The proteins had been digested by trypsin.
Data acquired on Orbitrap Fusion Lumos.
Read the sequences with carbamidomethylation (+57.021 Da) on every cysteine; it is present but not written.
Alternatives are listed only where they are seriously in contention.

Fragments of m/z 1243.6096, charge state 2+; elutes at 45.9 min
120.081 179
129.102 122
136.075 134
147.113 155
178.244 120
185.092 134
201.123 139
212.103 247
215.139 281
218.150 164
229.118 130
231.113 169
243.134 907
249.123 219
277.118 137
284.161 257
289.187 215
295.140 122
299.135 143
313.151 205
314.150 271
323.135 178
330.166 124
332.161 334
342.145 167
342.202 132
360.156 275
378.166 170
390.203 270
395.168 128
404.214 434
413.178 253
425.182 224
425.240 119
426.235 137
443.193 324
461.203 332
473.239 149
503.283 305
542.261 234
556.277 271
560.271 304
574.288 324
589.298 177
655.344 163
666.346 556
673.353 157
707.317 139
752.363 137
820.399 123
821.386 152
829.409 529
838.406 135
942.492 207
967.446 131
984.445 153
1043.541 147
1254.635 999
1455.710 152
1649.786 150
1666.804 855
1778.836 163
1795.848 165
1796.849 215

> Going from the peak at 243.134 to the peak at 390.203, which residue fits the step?
Spacing 147.069 -> phenylalanine (F), residue mass 147.068.

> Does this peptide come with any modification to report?
None.

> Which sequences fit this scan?
IEFTTVEPNSNPNTLYYVDAAK
ID confidence: almost certain, 99%

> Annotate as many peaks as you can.
y1 +K at 147.113, y2 +A at 218.150, y3 +A at 289.187, y4 +D at 404.214, y5 +V at 503.283, y6 +Y at 666.346, y7 +Y at 829.409, y8 +L at 942.492, y9 +T at 1043.541, y11 +PN at 1254.635, y13 +SN at 1455.710, y15 +PN at 1666.804, y16 +E at 1795.848, b2 +IE at 243.134, b3 +F at 390.203, y1-H2O at 129.102, y2-NH3 at 201.123, y15-NH3 at 1649.786, y16-NH3 at 1778.836, b4-H2O at 473.239, b5-H2O at 574.288, b6-H2O at 673.353, a2 at 215.139, internal PN at 212.103, internal VE at 229.118, internal FT-H2O at 231.113, internal FT at 249.123, internal EF at 277.118, internal PNT-H2O at 295.140, internal PNS at 299.135, internal PNT at 313.151, internal TVE at 330.166, internal EFT-H2O at 360.156, internal EFT at 378.166, internal PNSN at 413.178, internal PNTL at 426.235, internal PNTLY at 589.298, internal PNTLYY at 752.363, imm. F at 120.081, imm. Y at 136.075, y16 M+1 at 1796.849

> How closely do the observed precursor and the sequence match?
The calculated m/z equals 1243.6079; accordingly, the error equals +1.4 ppm.

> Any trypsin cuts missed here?
No.

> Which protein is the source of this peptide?
Trypsin (CTM58_04345, A0A2M8TTV5), residues 775 to 796 (shared; other genes: 8).